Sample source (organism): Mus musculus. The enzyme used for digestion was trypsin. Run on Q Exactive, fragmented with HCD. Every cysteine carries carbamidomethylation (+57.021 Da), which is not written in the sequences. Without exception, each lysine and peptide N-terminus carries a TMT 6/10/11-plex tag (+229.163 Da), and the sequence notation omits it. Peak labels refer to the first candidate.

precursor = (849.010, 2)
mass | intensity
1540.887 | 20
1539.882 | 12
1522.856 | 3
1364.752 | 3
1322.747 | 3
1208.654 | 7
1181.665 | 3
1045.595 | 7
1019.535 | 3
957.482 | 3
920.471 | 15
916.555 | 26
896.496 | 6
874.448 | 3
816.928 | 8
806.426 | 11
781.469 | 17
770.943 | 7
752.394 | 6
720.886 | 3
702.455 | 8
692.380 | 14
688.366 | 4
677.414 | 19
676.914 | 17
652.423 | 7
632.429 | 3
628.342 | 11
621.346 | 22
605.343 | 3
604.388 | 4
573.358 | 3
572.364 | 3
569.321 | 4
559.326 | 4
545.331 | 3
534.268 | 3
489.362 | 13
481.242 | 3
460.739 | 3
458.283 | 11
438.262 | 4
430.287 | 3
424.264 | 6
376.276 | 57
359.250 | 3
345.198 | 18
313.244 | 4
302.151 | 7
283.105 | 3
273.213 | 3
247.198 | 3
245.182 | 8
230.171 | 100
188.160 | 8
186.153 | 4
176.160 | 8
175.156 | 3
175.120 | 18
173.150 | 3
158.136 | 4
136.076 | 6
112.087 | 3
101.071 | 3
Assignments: 230.171 (intact tag) | 376.276 (y1) | 916.555 (b4) | 677.414 (y7^2 iso1) | 345.198 (b1) | 781.469 (y4) | 676.914 (y7^2) | 489.362 (y2) | 702.455 (b2) | 1045.595 (b5) | 1208.654 (b6) | 652.423 (y3) | 896.496 (y5) | 136.076 (Imm-Y) | 572.364 (int KVD) | 359.250 (y1-NH3)
Candidate: DKVDEYIK - 99%
Mods: only the fixed ones | Chemical formula: C69[13C]12H132N13[15N]3O22 | Explained intensity: 52% | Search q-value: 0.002 | Source protein: NEDD8-conjugating enzyme UBE2F (Ube2f, Q9CY34) | Organism: Mus musculus